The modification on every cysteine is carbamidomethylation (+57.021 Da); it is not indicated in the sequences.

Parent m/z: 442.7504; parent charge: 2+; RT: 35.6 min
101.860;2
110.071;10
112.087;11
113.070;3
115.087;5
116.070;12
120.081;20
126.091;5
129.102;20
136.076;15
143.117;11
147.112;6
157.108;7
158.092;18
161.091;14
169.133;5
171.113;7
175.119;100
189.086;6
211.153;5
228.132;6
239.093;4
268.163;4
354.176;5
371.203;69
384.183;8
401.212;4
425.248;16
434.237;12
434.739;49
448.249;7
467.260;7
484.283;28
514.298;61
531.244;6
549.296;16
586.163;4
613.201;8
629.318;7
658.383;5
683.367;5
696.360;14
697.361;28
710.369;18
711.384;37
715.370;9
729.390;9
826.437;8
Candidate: RVDLPER (high)
Modified residues: none; Chemical formula: C37H65N13O12; Theoretical neutral mass: 883.4876 Da; Precursor error: -1.5 ppm; Matched intensity: 46%; Bonds covered: 4 of 6; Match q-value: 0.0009; Species: Drosophila melanogaster; Precursor neutral mass: 883.486 Da
Assignments: imm(R-NH3) = 112.087; y1-H2O+ = 157.108; y1-NH3+ = 158.092; y1+ = 175.119; b3-NH3+ = 354.176; b3+ = 371.203; y3-NH3+ = 384.183; y3+ = 401.212; prec-NH3++ = 434.237; b4-NH3+ = 467.260; b4+ = 484.283; y4+ = 514.298; y5+ = 629.318

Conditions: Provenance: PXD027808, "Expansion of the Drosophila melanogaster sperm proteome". Biological source: Drosophila melanogaster. The sample: strain: w1118; material: sperm from seminal vesicles; time: 7 days old; medium: cornmeal medium. Digestion was done with trypsin. Which instrument? Q Exactive.